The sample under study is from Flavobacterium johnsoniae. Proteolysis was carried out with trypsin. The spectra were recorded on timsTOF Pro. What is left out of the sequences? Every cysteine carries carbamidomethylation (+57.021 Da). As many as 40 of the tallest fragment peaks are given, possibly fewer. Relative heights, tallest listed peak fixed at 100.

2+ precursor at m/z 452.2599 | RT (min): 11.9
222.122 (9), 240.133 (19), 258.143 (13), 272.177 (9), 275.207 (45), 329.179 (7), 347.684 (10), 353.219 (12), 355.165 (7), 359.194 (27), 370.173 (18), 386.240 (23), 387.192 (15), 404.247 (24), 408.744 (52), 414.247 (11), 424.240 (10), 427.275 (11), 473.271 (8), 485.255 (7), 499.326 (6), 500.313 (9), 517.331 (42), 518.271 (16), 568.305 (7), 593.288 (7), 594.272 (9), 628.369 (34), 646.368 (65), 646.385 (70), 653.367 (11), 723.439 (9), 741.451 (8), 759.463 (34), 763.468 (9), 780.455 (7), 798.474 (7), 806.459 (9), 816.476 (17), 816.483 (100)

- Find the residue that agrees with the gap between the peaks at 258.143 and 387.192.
  The observed gap, 129.049, agrees with the residue mass of glutamate (E), 129.043.

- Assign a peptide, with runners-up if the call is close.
  SGLEIEKK
Confidence in the match: high

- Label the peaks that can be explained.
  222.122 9 ?
240.133 19 b3-H2O
258.143 13 b3
272.177 9 ?
275.207 45 y2
329.179 7 ?
347.684 10 ?
353.219 12 ?
355.165 7 ?
359.194 27 a4
370.173 18 ?
386.240 23 y3-H2O
387.192 15 b4
404.247 24 y3
408.744 52 y7²⁺
414.247 11 ?
424.240 10 ?
427.275 11 ?
473.271 8 ?
485.255 7 ?
499.326 6 y4-H2O
500.313 9 y4-NH3
517.331 42 y4
518.271 16 ?
568.305 7 ?
593.288 7 ?
594.272 9 ?
628.369 34 y5-H2O
646.368 65 ?
646.385 70 y5
653.367 11 ?
723.439 9 ?
741.451 8 y6-H2O
759.463 34 y6
763.468 9 ?
780.455 7 ?
798.474 7 y7-H2O
806.459 9 ?
816.476 17 ?
816.483 100 y7

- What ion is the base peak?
  The annotation at m/z 816.483 is y7, which stands for the last 7 residues (GLEIEKK), charge 1+.

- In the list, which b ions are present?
  b3 and b4.

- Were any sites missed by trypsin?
  Count: 1. Location: after K7.

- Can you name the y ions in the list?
  y2, y3, y4, y5, y6 and y7.